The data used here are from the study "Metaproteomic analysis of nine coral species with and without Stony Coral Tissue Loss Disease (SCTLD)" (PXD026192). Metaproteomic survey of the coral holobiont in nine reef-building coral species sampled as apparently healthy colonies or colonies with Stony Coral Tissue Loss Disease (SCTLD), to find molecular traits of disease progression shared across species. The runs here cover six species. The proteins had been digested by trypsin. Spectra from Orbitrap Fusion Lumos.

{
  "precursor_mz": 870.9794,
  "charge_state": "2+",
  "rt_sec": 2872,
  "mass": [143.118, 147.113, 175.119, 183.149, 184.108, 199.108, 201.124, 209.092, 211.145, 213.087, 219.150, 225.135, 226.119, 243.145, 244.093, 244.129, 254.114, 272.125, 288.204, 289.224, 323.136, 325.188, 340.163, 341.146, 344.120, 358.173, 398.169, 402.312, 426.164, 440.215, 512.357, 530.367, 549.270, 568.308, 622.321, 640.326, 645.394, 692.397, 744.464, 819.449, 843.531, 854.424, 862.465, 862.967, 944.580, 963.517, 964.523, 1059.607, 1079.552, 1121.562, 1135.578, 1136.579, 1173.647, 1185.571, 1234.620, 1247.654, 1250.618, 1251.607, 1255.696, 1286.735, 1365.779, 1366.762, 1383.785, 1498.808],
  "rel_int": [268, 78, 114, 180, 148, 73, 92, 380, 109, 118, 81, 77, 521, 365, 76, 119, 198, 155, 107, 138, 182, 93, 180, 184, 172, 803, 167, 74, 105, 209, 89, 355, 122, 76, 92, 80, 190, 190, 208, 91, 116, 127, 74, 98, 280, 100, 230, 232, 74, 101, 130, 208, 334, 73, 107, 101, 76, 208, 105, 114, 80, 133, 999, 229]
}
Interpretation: NKDPLNDTVVDQLK(+14.02)K (0.80); alternatively NKDPLNDTVVDQLKK(+14.02) (0.10)
Localization is not certain.
Precursor neutral mass: 1739.944 Da
What each peak is, assuming the first: y1 (147.113), int. PL-CO (183.149), int. TV (201.124), int. PL (211.145), int. DP (213.087), b2-H2O (225.135), b2-NH3 (226.119), b2 (243.145), int. DQ (244.093), int. KD (244.129), y2 (289.224), int. PLN (325.188), b3-H2O (340.163), b3-NH3 (341.146), b3 (358.173), y3 (402.312), int. DPLN (440.215), y4-H2O (512.357), y4 (530.367), b5 (568.308), int. PLNDTV (640.326), y5 (645.394), y12(2+) (692.397), y6 (744.464), y7 (843.531), precursor-NH3(2+) (862.465), precursor-NH3(2+)+i (862.967), y8 (944.580), y9 (1059.607), y10 (1173.647), y11 (1286.735), y12-H2O (1365.779), y12-NH3 (1366.762), y12 (1383.785), y13 (1498.808)